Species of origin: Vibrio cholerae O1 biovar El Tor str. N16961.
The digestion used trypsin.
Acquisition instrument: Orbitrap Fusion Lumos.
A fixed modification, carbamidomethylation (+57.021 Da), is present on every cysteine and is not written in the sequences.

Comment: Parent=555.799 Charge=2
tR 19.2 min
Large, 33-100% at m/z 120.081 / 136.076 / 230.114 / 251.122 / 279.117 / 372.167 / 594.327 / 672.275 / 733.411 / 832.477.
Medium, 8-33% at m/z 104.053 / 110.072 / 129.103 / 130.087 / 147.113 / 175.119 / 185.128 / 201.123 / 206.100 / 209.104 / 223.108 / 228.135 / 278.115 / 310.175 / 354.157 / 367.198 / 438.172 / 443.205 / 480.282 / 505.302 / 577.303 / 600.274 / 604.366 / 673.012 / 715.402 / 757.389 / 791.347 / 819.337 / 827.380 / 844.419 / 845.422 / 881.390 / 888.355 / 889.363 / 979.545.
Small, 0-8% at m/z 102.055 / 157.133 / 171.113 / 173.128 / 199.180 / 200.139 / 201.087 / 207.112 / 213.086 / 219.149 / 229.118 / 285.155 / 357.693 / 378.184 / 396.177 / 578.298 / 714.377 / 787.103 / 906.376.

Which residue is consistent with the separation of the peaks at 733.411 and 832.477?
The peaks are 99.066 apart, matching valine (V) with residue mass 99.068.

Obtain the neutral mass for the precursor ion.
1109.583 Da, found by subtracting 1.00728 from the m/z and multiplying the difference by 2.

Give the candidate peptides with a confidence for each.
{"MFVEVGTTVK": 0.99}

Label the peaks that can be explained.
imm E	102.055
imm M	104.053
imm F	120.081
y1-H2O	129.103
y1-NH3	130.087
y1	147.113
a2	251.122
b2	279.117
b3	378.184
y5	505.302
y6	604.366
y7-H2O	715.402
y7	733.411
y8	832.477
y9	979.545
Probably mixed in: AYHAGGDFSYNLGYK (3+), giving y2 310.175, y3 367.198, b3 372.167, b4 443.205, y4 480.282, y5 594.327, b7 672.275, y6 757.389, b8 819.337, y7 844.419, b9 906.376